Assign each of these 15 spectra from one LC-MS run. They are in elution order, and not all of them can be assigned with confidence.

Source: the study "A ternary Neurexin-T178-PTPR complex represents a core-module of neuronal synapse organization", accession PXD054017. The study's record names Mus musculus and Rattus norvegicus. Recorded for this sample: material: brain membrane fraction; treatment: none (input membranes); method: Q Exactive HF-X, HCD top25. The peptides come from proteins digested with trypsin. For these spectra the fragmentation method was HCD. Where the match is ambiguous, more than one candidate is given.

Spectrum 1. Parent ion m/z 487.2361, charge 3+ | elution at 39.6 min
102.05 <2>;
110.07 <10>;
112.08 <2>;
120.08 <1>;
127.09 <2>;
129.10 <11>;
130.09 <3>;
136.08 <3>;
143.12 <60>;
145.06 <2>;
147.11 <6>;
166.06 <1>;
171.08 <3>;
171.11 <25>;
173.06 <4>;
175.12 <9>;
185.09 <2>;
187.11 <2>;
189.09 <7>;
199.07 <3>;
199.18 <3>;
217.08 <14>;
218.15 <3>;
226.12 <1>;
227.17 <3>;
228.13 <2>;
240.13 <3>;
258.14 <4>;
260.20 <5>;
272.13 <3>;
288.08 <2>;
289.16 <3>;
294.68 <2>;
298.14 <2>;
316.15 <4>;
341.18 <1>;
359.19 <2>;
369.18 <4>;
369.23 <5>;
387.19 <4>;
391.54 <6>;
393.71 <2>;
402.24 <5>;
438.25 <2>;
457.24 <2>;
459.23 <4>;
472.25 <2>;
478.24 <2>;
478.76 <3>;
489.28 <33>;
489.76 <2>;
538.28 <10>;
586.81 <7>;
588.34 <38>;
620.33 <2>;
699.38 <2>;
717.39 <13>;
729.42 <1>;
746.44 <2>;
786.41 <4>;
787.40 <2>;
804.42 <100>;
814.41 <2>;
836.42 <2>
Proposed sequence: DGDPPSSALNHPPR
Est. probability: 99%
Elemental formula: C61H94N20O22; Intensity explained: 14%; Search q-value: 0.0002
Interpreted peaks: y10(2+) (538.28) | Imm-H (110.07) | y1 (175.12) | y11(2+) (586.81) | y11(3+) (391.54) | y3 (369.23) | int PPSS (369.18) | b2 (173.06) | int SSAL (359.19) | b3 (288.08) | a2 (145.06) | y9(2+) (489.76) | y5 (620.33)
Likely co-fragmented peptide: AVSEVSINR (2+), giving b2 (171.11) | b3 (258.14) | y2 (289.16) | b4 (387.19) | y3 (402.24) | y4 (489.28) | y5 (588.34) | y6 (717.39) | y7 (804.42)

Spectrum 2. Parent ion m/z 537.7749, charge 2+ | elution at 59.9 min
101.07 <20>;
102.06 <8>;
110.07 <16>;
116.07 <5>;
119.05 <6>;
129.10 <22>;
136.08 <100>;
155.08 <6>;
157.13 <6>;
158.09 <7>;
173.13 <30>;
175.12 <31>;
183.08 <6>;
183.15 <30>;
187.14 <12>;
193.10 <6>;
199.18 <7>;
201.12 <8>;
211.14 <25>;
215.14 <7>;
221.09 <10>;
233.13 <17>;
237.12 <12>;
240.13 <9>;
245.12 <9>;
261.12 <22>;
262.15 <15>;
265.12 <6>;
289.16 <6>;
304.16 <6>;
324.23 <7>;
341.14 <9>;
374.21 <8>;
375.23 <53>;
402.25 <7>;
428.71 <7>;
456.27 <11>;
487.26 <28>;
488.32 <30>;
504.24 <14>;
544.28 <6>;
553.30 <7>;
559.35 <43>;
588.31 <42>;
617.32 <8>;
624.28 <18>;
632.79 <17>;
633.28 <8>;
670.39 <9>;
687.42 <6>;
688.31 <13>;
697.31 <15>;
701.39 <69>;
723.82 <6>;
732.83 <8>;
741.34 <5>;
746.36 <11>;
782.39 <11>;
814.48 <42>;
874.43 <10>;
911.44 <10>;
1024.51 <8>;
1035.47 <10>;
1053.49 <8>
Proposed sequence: QVTELEAER
Est. probability: 65%
Also possible: ELSQLEAER [25%]
Interpreted peaks for the leading candidate: y1 (175.12) | a1 (101.07) | y4 (504.24) | y6 (746.36) | y5 (617.32) | Imm-E (102.06) | b5-H2O (553.30) | y1-NH3 (158.09) | y2 (304.16)
Likely co-fragmented peptide: YGTYTLENEHLNR (3+), giving b2 (221.09) | y2 (289.16) | y3 (402.25) | y6 (782.39) | y7 (911.44) | y8 (1024.51)

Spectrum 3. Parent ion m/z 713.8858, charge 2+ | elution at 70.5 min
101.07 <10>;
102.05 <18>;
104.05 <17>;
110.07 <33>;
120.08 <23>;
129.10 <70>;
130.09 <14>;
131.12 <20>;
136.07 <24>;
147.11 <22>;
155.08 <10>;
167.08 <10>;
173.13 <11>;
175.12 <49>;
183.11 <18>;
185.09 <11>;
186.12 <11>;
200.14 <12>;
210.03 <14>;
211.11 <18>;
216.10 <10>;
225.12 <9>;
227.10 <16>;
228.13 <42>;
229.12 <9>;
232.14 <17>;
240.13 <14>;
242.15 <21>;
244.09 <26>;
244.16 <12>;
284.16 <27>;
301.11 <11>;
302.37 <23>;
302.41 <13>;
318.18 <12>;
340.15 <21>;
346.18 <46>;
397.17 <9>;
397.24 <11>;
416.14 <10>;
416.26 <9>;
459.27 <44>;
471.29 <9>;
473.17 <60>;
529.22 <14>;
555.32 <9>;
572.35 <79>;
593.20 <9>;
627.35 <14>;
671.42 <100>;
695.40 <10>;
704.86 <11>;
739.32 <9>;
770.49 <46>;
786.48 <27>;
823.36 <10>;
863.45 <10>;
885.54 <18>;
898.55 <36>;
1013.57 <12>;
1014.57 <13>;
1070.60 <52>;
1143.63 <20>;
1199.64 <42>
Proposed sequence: LNEGDQVVLINGR
Est. probability: 99%
Elemental formula: C60H103N19O21; Intensity explained: 53%; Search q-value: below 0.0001
Interpreted peaks: y6 (671.42) | y5 (572.35) | y10 (1070.60) | y1 (175.12) | y3 (346.18) | y7 (770.49) | y4 (459.27) | b2 (228.13) | y11 (1199.64) | y8 (898.55) | int NE (244.09) | b3-NH3 (340.15) | b2-NH3 (211.11) | Imm-E (102.05) | y2 (232.14) | b5 (529.22) | y9 M+1 (1014.57) | a2 (200.14) | y9 (1013.57) | int NEG (301.11) | int NEGD (416.14) | Imm-Q (101.07) | int NE-CO (216.10) | b7-NH3 (739.32) | y5-NH3 (555.32) | b4-NH3 (397.17)

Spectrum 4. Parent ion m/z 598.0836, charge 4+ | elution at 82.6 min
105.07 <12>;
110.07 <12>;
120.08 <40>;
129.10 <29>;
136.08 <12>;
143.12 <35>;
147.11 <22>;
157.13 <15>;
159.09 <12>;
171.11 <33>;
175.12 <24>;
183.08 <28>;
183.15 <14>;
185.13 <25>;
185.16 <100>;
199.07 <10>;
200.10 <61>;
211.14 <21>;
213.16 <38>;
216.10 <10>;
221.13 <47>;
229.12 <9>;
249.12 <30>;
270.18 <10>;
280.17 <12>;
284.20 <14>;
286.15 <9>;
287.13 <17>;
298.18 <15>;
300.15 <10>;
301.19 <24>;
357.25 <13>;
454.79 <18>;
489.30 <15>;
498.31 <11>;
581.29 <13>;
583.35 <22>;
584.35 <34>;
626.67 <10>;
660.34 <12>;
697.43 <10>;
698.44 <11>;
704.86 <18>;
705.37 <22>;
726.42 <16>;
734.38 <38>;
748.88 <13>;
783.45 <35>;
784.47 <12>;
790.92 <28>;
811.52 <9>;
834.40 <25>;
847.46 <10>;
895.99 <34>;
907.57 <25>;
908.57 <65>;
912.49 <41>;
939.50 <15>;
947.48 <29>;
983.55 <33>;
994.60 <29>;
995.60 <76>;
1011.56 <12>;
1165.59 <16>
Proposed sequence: VLGLESPLISSKPQSHSLNTPGK
Est. probability: 90%
Elemental formula: C105H177N29O34; Intensity explained: 28%; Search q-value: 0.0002
Interpreted peaks: a2 (185.16) | b2 (213.16) | y14(2+) (734.38) | y17(2+) (895.99) | y1-H2O (129.10) | y15(2+) (790.92) | y3 (301.19) | y1 (147.11) | y11 (1165.59) | y18(2+) (939.50) | int SPL (298.18) | int SPL-H2O (280.17) | Imm-H (110.07) | b3 (270.18) | int GLE (300.15) | y18(3+) (626.67) | y16(2+) (847.46)
Likely co-fragmented peptide: ALVEGPLNNLR (2+), giving y1 (175.12) | b2 (185.13) | b3 (284.20) | y6 (726.42) | y7 (783.45) | y8 (912.49) | y9 (1011.56)

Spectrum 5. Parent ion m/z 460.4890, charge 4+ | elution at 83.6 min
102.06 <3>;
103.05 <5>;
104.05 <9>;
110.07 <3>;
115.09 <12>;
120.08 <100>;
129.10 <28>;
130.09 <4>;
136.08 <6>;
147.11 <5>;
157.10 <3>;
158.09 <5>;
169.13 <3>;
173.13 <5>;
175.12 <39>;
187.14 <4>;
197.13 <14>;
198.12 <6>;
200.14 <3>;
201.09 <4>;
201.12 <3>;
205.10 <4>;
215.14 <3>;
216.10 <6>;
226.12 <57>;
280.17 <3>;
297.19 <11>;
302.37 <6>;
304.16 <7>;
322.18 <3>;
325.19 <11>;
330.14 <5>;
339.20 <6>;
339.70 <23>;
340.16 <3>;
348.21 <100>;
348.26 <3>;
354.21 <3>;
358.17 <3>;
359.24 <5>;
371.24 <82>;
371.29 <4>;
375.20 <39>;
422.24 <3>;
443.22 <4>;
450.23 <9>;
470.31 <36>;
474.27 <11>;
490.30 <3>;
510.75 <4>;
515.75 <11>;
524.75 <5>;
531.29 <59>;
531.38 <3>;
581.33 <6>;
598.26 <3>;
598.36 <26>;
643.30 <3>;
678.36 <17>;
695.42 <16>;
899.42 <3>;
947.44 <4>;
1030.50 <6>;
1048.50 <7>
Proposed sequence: MKKEDDSLTIFGVAER
Est. probability: 99%
Elemental formula: C79H131N21O27S; Intensity explained: 37%; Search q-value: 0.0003
Interpreted peaks: Imm-F (120.08) | y5 (531.29) | y1 (175.12) | y3 (375.20) | y6 (678.36) | y4 (474.27) | b9-H2O(2+) (515.75) | Imm-M (104.05) | y2 (304.16) | b9 (1048.50) | b9-H2O (1030.50) | b9(2+) (524.75) | y1-NH3 (158.09) | b8 (947.44) | b3(3+) (130.09) | Imm-E (102.06) | y3-NH3 (358.17)

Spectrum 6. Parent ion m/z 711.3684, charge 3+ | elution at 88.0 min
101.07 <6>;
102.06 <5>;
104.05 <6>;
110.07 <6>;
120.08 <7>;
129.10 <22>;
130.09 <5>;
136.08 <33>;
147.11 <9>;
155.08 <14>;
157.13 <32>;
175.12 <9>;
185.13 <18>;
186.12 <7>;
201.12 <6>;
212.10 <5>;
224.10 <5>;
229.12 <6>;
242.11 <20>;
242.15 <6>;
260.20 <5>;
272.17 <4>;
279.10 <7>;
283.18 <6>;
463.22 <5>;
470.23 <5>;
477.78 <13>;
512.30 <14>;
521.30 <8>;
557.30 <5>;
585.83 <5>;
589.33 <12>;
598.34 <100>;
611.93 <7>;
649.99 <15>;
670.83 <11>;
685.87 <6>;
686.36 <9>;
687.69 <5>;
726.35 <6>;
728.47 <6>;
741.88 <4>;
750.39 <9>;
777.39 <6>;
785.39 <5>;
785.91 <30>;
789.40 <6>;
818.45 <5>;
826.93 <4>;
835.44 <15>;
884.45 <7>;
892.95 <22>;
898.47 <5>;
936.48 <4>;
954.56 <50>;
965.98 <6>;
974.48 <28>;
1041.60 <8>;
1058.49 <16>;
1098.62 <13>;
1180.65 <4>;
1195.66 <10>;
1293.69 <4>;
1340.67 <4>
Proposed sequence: ALYDVAEAEERFPAAARPR
Est. probability: 99%
Elemental formula: C94H146N28O29; Intensity explained: 40%; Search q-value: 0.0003
Interpreted peaks: Imm-Y (136.08) | a2 (157.13) | y14(2+) (785.91) | y17(2+) (974.48) | y16(2+) (892.95) | b2 (185.13) | y17(3+) (649.99) | y15(2+) (835.44) | y1 (175.12) | y12(2+) M+1 (686.36) | y13(2+) (750.39) | y9 (1041.60) | y9(2+) (521.30) | y16-NH3(2+) (884.45) | Imm-F (120.08) | y17-NH3(2+) (965.98) | y14-NH3(2+) (777.39) | y12(2+) (685.87) | Imm-E (102.06) | y18(3+) (687.69) | y10(2+) (585.83) | b4 (463.22) | y13-NH3(2+) (741.88) | y2 (272.17) | y15-NH3(2+) (826.93)

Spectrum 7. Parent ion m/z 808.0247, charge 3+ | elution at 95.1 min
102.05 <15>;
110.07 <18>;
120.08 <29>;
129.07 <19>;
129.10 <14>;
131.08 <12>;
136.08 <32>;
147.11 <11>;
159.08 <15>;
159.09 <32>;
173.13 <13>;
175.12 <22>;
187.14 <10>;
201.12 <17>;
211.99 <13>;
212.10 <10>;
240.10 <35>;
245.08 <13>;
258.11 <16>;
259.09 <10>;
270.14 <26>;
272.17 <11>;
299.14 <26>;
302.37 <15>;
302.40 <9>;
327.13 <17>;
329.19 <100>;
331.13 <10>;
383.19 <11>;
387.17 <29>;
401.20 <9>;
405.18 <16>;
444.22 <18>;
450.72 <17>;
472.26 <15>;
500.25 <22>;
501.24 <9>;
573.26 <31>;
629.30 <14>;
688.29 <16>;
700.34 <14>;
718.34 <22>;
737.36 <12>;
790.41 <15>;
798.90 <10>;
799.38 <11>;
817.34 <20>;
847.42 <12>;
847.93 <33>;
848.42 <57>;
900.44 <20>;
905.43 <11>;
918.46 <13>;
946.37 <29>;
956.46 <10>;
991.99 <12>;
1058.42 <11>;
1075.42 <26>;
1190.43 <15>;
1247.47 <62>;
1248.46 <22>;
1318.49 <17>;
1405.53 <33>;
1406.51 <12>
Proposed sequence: EQFIEAVTVSAGDEEEDEDGPR
Est. probability: 99%
Elemental formula: C100H152N26O44; Intensity explained: 63%; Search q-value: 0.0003
Interpreted peaks: y3 (329.19) | y11 (1247.47) | b2-H2O (240.10) | y13 (1405.53) | y5 (573.26) | b3-H2O (387.17) | y8 (946.37) | Imm-F (120.08) | y9 (1075.42) | b4-H2O (500.25) | y11 M+1 (1248.46) | y1 (175.12) | b6 (718.34) | b8-H2O (900.44) | y7 (817.34) | int AG (129.07) | y4 (444.22) | int VT (201.12) | y12 (1318.49) | b3 (405.18) | y6 (688.29) | b2 (258.11) | a1 (102.05) | int SA (159.08) | y10 (1190.43) | b6-H2O (700.34) | b5-H2O (629.30) | int DE (245.08) | b8 (918.46) | int VT-CO (173.13) | int SA-CO (131.08) | y2 (272.17) | b7-H2O (799.38) | int EE (259.09) | int SAGD (331.13) | int EAVT (401.20) | b4-NH3 (501.24)

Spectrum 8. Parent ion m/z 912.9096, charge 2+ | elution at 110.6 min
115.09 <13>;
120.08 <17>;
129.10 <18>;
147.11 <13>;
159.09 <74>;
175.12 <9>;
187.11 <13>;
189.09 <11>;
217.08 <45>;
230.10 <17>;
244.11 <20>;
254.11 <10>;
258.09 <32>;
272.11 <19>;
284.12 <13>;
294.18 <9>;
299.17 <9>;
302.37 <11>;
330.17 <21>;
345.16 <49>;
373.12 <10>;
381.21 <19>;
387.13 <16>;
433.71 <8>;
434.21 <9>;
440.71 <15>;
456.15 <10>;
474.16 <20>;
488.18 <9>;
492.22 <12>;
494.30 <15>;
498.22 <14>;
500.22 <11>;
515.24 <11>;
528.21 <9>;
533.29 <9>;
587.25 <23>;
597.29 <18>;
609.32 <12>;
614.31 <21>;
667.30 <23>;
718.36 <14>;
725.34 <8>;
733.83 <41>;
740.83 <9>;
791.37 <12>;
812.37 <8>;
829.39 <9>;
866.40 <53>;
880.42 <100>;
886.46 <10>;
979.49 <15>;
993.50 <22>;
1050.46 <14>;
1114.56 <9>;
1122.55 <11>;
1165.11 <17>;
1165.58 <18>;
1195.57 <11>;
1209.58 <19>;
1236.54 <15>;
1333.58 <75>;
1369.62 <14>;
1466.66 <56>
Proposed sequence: TGWFPADC[Carbamidomethyl]VEEVQMR
Est. probability: 99%
Elemental formula: C79H117N21O25S2; Intensity explained: 27%; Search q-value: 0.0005
Interpreted peaks: y11 (1333.58) | Imm-W (159.09) | b3 (345.16) | y11(2+) (667.30) | Imm-F (120.08) | y10 (1236.54) | y8 (1050.46) | int PAD (284.12) | y6 (791.37) | b4 (492.22) | y3 (434.21) | y1 (175.12) | y12(2+) (740.83) | y4 (533.29)

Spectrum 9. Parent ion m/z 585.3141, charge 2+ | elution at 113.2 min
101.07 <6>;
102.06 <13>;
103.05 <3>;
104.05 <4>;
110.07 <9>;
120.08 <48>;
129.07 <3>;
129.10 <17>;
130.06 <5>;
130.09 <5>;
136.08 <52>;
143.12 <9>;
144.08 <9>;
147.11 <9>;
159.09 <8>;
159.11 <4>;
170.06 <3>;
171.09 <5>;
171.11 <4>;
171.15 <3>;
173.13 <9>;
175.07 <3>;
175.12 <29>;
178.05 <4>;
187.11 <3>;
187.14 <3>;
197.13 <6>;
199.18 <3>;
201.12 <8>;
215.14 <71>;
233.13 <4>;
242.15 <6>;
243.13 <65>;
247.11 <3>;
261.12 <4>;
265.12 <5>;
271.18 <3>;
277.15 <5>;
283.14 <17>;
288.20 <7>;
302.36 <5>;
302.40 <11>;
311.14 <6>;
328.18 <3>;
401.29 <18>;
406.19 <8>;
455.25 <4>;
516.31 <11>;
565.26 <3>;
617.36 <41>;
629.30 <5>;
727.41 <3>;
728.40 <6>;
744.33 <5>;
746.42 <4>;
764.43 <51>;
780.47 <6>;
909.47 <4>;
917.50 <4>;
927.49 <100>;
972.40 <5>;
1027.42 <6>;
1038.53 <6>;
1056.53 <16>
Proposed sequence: LEYFTDILR
Est. probability: 99%
Elemental formula: C55H84N12O16; Intensity explained: 71%; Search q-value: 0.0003
Interpreted peaks: y7 (927.49) | a2 (215.14) | b2 (243.13) | Imm-Y (136.08) | y6 (764.43) | Imm-F (120.08) | y5 (617.36) | y1 (175.12) | y3 (401.29) | int YF-CO (283.14) | y8 (1056.53) | Imm-E (102.06) | y4 (516.31) | b3 (406.19) | y2 (288.20) | int YF (311.14) | y8-H2O (1038.53) | y7-H2O (909.47) | y7-H2O(2+) (455.25) | y6-H2O (746.42) | y2-NH3 (271.18)

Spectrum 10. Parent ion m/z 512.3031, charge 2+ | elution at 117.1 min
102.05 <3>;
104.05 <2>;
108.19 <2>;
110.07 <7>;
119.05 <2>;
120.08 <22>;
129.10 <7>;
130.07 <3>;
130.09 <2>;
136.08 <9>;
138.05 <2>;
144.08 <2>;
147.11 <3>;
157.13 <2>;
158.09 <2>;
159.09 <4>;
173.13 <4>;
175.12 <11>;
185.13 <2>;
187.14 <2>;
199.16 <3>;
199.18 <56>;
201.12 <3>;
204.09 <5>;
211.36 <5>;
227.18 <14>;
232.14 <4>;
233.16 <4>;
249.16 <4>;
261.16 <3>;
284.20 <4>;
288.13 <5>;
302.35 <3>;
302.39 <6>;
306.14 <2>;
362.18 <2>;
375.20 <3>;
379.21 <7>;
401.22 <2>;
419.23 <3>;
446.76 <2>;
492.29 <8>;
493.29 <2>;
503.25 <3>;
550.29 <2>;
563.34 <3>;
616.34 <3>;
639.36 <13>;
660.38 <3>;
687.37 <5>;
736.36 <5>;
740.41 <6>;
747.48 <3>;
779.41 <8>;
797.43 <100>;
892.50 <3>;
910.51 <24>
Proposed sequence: ILGTFLFGR
Est. probability: 99%
Elemental formula: C50H78N12O11; Intensity explained: 71%; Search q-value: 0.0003
Interpreted peaks: y7 (797.43) | a2 (199.18) | y8 (910.51) | Imm-F (120.08) | b2 (227.18) | y5 (639.36) | y1 (175.12) | y4 (492.29) | y7-H2O (779.41) | y3 (379.21) | y6 (740.41) | int GTF-H2O (288.13) | y2 (232.14) | int FL-CO (233.16) | b3 (284.20) | y8-H2O (892.50) | int FL (261.16) | int LGTF (419.23) | y3-NH3 (362.18) | y8-H2O(2+) (446.76) | int GTF (306.14) | y1-NH3 (158.09)

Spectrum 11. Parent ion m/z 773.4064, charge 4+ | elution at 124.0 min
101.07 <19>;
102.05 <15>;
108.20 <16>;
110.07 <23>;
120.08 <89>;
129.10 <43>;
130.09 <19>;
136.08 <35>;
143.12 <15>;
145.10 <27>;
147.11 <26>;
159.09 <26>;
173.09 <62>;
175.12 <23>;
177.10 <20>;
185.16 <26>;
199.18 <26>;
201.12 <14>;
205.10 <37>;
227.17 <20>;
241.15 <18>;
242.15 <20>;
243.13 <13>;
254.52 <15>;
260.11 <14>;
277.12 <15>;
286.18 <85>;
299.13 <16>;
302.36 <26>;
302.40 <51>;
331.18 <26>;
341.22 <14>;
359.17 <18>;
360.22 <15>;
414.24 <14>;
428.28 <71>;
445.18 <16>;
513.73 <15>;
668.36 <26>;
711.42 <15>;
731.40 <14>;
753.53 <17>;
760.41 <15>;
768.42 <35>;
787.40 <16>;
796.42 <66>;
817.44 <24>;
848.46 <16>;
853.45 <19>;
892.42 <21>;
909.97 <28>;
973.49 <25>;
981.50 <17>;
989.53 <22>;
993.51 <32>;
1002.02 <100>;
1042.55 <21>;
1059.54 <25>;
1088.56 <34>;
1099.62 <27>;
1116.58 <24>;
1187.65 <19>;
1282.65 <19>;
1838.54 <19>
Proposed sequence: TALLQGFELDPSNLGGWSLDKHHTLNVK
Est. probability: 90%
Elemental formula: C139H216N38O42; Intensity explained: 60%; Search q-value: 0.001
Interpreted peaks: y18(2+) (1002.02) | Imm-F (120.08) | b3 (286.18) | y14(2+) (796.42) | b2 (173.09) | y1-H2O (129.10) | int GF (205.10) | b10 (1088.56) | y18-NH3(2+) (993.51) | y16(2+) (909.97) | a2 (145.10) | Imm-W (159.09) | y18(3+) (668.36) | y1 (147.11) | int LL-CO (199.18) | y19(2+) (1059.54) | Imm-H (110.07) | int LL (227.17) | int LQ (242.15) | int GF-CO (177.10) | y10-NH3 (1187.65) | y1-NH3 (130.09) | y23(2+) (1282.65) | Imm-Q (101.07) | int PSN (299.13) | y7 (848.46) | y21(3+) (787.40) | Imm-E (102.05) | y3 (360.22) | int FE (277.12) | y6 (711.42) | b7 (731.40) | int SL (201.12) | int EL (243.13)

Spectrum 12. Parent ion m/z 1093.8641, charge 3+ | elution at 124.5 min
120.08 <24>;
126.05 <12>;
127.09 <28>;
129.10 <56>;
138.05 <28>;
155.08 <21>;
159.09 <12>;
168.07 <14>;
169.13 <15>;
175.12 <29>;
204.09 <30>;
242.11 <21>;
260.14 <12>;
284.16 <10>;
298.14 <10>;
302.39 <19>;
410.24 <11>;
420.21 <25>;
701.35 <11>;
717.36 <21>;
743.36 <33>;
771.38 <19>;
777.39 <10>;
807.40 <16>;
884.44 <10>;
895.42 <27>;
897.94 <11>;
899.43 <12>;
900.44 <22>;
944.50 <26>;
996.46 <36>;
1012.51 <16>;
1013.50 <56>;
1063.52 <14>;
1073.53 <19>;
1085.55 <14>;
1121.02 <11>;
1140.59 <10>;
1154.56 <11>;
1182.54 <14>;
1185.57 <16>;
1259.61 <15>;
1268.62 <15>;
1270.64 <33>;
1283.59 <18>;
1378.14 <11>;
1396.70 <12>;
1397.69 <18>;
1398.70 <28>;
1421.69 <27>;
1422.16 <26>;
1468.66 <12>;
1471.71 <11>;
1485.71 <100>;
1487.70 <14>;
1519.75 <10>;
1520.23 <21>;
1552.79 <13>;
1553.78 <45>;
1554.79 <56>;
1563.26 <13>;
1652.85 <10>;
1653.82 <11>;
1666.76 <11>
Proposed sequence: GPSPVSSEGIKDFFSMKPEWENLNQSNVR
Est. probability: 90%
Elemental formula: C144H219N39O47S; Intensity explained: 44%; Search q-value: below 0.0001
Interpreted peaks: y12 (1485.71) | y26(3+) (1013.50) | y12(2+) (743.36) | y1 (175.12) | a2 (127.09) | y24(2+) (1421.69) | y8 (944.50) | Imm-F (120.08) | b3 (242.11) | y6 (717.36) | y26(2+) M+1 (1520.23) | b2 (155.08) | y9 (1073.53) | y13(2+) (807.40) | y10 (1259.61) | y17(2+) (1063.52) | y27(2+) (1563.26) | Imm-W (159.09) | y12-NH3 (1468.66) | int MK (260.14) | b12 (1154.56) | b16 (1666.76) | y18(2+) (1121.02) | b17(2+) (897.94) | y23(2+) (1378.14) | y26(2+) (1519.75) | int SPV (284.16)
Likely co-fragmented peptide: VFDAGDYSLLC[Carbamidomethyl]SGPSEDGQTWTGGDFVSADK (3+), giving y4 (420.21) | y9 (895.42) | y10 (996.46) | y11 (1182.54) | y12 (1283.59)

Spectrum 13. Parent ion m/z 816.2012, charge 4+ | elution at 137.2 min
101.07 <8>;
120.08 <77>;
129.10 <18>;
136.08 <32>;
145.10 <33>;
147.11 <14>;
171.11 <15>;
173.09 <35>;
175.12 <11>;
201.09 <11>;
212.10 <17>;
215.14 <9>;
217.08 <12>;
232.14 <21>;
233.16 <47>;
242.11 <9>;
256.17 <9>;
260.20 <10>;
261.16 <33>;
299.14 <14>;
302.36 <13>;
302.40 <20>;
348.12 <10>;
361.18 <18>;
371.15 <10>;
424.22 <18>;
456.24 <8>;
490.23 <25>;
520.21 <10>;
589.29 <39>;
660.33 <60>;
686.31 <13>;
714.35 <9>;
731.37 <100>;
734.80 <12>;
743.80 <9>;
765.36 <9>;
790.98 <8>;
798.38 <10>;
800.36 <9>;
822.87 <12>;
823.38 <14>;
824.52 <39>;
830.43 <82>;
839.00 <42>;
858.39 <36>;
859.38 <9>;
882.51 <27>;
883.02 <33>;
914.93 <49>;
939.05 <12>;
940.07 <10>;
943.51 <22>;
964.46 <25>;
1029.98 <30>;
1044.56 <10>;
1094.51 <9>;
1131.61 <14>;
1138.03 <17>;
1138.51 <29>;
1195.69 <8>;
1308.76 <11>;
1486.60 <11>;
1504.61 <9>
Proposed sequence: FIYYPNPTFELLSPTGILDQKPGSPIILK
Est. probability: 90%
Elemental formula: C157H241N33O42; Intensity explained: 33%; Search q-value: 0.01
Interpreted peaks: Imm-F (120.08) | a2 (233.16) | y16(2+) (839.00) | y8 (824.52) | y17(2+) M+1 (883.02) | b2 (261.16) | Imm-Y (136.08) | y17(2+) (882.51) | y1-H2O (129.10) | b3 (424.22) | y1 (147.11) | int PNPTFE (686.31) | y18(2+) (939.05) | y12 (1308.76) | y2 (260.20) | b6 (798.38) | int PGS (242.11) | y11 (1195.69) | Imm-Q (101.07)

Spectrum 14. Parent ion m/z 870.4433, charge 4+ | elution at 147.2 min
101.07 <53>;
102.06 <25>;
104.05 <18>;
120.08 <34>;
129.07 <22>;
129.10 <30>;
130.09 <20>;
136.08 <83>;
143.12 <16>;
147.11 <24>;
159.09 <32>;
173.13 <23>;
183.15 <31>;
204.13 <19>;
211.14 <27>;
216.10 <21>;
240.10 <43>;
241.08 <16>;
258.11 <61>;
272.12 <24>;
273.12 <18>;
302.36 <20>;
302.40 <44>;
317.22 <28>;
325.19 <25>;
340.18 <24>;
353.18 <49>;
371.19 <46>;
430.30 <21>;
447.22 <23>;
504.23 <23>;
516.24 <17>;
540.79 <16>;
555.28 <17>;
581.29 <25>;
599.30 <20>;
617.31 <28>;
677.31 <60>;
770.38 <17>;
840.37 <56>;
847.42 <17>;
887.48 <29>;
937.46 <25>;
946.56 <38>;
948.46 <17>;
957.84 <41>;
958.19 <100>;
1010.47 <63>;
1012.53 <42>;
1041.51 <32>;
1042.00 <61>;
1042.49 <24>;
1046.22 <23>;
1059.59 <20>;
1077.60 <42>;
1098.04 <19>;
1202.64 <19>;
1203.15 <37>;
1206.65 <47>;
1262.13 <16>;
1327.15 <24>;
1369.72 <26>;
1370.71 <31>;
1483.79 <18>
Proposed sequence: TSTVDLPIESQLLWQLDREMLGLYTENEGK
Est. probability: 90%
Elemental formula: C153H244N38O52S; Intensity explained: 44%; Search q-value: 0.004
Interpreted peaks: Imm-Y (136.08) | y9 (1010.47) | y17(2+) M+1 (1042.00) | y6 (677.31) | y7 (840.37) | Imm-Q (101.07) | b4-H2O (371.19) | Imm-W (159.09) | y17(2+) (1041.51) | y1-H2O (129.10) | b6 (617.31) | Imm-E (102.06) | y1 (147.11) | int PIE (340.18) | b3-H2O (272.12) | y17(2+) M+2 (1042.49) | b5 (504.23) | y4 (447.22) | y1-NH3 (130.09) | b6-H2O (599.30) | y2 (204.13) | y18(2+) (1098.04) | Imm-M (104.05) | y16(2+) (948.46) | y13(2+) (770.38) | int PIESQ (555.28) | y21(2+) (1262.13)

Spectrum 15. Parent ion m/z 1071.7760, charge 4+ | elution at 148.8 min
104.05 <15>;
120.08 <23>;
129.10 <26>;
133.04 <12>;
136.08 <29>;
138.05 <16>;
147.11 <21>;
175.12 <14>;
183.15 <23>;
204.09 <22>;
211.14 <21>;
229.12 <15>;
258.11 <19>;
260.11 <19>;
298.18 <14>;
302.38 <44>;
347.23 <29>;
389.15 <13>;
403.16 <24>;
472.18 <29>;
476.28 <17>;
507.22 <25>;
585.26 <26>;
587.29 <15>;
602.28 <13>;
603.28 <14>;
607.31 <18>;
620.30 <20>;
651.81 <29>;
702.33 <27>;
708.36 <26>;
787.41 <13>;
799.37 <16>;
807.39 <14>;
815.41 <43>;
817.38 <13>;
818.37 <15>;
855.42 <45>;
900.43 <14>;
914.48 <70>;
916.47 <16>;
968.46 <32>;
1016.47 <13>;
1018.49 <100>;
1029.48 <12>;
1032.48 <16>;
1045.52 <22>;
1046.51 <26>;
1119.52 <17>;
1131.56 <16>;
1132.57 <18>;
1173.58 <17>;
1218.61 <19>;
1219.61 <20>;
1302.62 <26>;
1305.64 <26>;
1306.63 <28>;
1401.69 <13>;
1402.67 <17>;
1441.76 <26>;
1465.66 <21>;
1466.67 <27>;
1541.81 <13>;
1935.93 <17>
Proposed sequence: KVEETDIVMQEVETVSQQYLPLSTAC[Carbamidomethyl]SSIYFTMESLK
Est. probability: 99%
Elemental formula: C187H299N43O65S3; Intensity explained: 68%; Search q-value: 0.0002
Interpreted peaks: y8 (1018.49) | b8 (914.48) | y7 (855.42) | b7 (815.41) | Imm-Y (136.08) | b11(2+) (651.81) | y3 (347.23) | y11 M+1 (1306.63) | b6 (702.33) | y12 M+1 (1466.67) | y11 (1305.64) | y6 (708.36) | y1-H2O (129.10) | b11 (1302.62) | b9 M+1 (1046.51) | int SQQY (507.22) | Imm-F (120.08) | b9 (1045.52) | y1 (147.11) | y12 (1465.66) | b2-NH3 (211.14) | y10 M+1 (1219.61) | int QE (258.11) | y10 (1218.61) | int MQ (260.11) | y5 (607.31) | y9 M+1 (1132.57) | y4 (476.28) | b12 M+1 (1402.67) | b10 (1173.58) | y9 (1131.56) | int VE (229.12) | Imm-M (104.05) | int PLS (298.18) | b14-H2O(2+) (807.39) | b16-H2O(2+) (900.43) | b12 (1401.69) | a7 (787.41) | int MQE (389.15) | Imm-C(cam) (133.04)